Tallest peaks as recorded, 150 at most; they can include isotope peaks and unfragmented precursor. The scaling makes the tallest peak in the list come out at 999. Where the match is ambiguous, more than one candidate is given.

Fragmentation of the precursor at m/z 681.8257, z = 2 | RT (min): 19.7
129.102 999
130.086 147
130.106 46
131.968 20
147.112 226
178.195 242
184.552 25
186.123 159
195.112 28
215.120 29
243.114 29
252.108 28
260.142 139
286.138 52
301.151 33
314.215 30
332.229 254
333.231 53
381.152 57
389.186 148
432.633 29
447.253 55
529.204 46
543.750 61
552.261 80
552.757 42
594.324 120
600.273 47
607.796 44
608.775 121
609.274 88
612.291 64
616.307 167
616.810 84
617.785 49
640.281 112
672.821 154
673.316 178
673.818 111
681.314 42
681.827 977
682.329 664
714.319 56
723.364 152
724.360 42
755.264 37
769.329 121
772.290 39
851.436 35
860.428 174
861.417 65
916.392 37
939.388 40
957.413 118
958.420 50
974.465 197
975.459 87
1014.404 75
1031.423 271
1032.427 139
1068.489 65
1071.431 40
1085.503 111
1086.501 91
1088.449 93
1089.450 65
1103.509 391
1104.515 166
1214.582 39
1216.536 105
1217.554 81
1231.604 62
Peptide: MKENHEFDGKK
Certainty: near certain
Mods: none
Elemental formula: C58H91N17O19S
Monoisotopic mass: 1361.6398 Da
Error: -2.2 ppm
Protein: Long-chain fatty acid transport protein 2 (SLC27A2, O14975)
Position in protein: 531-541
Peak assignments:
- 129.10: y1-H2O
- 130.09: y1-NH3
- 130.11: y1-H2O isotope
- 147.11: y1
- 186.12: internal GK
- 243.11: b2-NH3
- 252.11: internal NH
- 260.14: b2
- 301.15: internal DGK
- 332.23: y3
- 333.23: y3 isotope
- 381.15: internal ENH
- 389.19: b3
- 447.25: y4
- 529.20: internal HEFD
- 543.75: y9-NH3^2+
- 552.26: y9^2+
- 552.76: y9^2+ isotope
- 594.32: y5
- 607.80: y10-NH3^2+
- 608.78: b10^2+
- 609.27: b10^2+ isotope
- 612.29: a5
- 616.31: y10^2+
- 616.81: y10^2+ isotope
- 640.28: b5
- 672.82: p-H2O^2+
- 673.32: p-NH3^2+
- 673.82: p-NH3^2+ isotope
- 681.83: p^2+
- 682.33: p^2+ isotope
- 723.36: y6
- 769.33: b6
- 860.43: y7
- 916.39: b7
- 974.47: y8
- 975.46: y8 isotope
- 1014.40: b8-NH3
- 1031.42: b8
- 1032.43: b8 isotope
- 1071.43: b9-NH3
- 1085.50: y9-H2O
- 1086.50: y9-H2O isotope
- 1088.45: b9
- 1089.45: b9 isotope
- 1103.51: y9
- 1104.52: y9 isotope
- 1214.58: y10-NH3
- 1216.54: b10
- 1231.60: y10

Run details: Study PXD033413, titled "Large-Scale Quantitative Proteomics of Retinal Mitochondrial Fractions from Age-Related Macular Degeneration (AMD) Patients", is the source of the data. Origin (species): Homo sapiens. The sample: material: retinal pigment epithelium, organelle-enriched fraction; clinical group: early AMD (Minnesota Grading System stage 2). Digested with trypsin. The mass spectrometer used for acquisition was Orbitrap Fusion Lumos.